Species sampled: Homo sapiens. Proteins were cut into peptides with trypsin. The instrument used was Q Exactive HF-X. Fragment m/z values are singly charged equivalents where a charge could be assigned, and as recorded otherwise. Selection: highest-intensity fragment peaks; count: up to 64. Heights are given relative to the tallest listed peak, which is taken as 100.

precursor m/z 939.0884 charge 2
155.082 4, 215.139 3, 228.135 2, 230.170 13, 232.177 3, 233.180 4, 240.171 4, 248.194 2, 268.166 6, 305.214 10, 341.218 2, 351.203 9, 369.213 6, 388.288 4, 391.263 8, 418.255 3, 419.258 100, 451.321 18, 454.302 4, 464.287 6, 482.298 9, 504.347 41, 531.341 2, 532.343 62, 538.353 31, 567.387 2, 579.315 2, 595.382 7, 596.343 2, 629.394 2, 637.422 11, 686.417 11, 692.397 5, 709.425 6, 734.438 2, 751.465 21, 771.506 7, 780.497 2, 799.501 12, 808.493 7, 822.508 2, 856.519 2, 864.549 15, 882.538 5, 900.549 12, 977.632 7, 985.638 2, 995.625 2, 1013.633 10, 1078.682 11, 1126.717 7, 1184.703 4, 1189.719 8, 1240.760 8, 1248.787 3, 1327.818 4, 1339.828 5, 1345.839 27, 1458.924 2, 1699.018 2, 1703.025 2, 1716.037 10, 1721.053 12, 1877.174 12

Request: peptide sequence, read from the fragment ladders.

Given a precursor m/z of 939.0884 and a charge of 2+, the neutral mass equals 1876.162 Da.

y ions in order from the C-terminus, measured from water plus a proton (19.018):
y1 451.321: +432.303 = K(+304.21)
y2 538.353: +87.032 = S
y3 637.422: +99.069 = V
y4 751.465: +114.043 = N
y5 864.549: +113.084 = L/I
y6 977.632: +113.083 = L/I
y7 1078.682: +101.050 = T
y9 1248.787: +170.105 = a mass that would fit A + V, or G + L/I
y10 1345.839: +97.052 = P
y11 1458.924: +113.085 = L/I
From the end of the y ladder to the whole peptide (MH+): 418.25 = N with the terminal +304.21

b series, read from the N-terminus, starting from a proton (1.007):
b1 419.258: +418.251 = N with the terminal +304.21
b2 532.343: +113.085 = L/I
b3 629.394: +97.051 = P
b4 686.417: +57.023 = G
b5 799.501: +113.084 = L/I
b6 900.549: +101.048 = T
b7 1013.633: +113.084 = L/I
b8 1126.717: +113.084 = L/I
b9 1240.760: +114.043 = N
b10 1339.828: +99.068 = V
From the last b ion to the whole peptide (MH+ - H2O): 519.33 = a mass that would fit K(+304.21) + S

Match: (tmtpro)-NIPGITLLNVSK(tmtpro), calculated mass 1876.164 Da. The masses do not tell L from I, so that choice is not read from the ladders.

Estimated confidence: confident, 99%
Peaks accounted for: 155.082 = int. PG; 215.139 = int. IT; 228.135 = int. LN; 268.166 = int. IPG; 305.214 = intact tag; 341.218 = int. LLN; 369.213 = int. PGIT; 391.263 = a(1); 419.258 = b(1); 451.321 = y(1); 482.298 = int. PGITL; 504.347 = a(2); 532.343 = b(2); 538.353 = y(2); 595.382 = int. PGITLL; 629.394 = b(3); 637.422 = y(3); 686.417 = b(4); 734.438 = y(4)-NH3; 751.465 = y(4); 771.506 = a(5); 799.501 = b(5); 864.549 = y(5); 882.538 = b(6)-H2O; 900.549 = b(6); 977.632 = y(6); 985.638 = a(7); 995.625 = b(7)-H2O; 1013.633 = b(7); 1078.682 = y(7); 1126.717 = b(8); 1240.760 = b(9); 1248.787 = y(9); 1327.818 = y(10)-H2O; 1339.828 = b(10); 1345.839 = y(10); 1458.924 = y(11); 1877.174 = precursor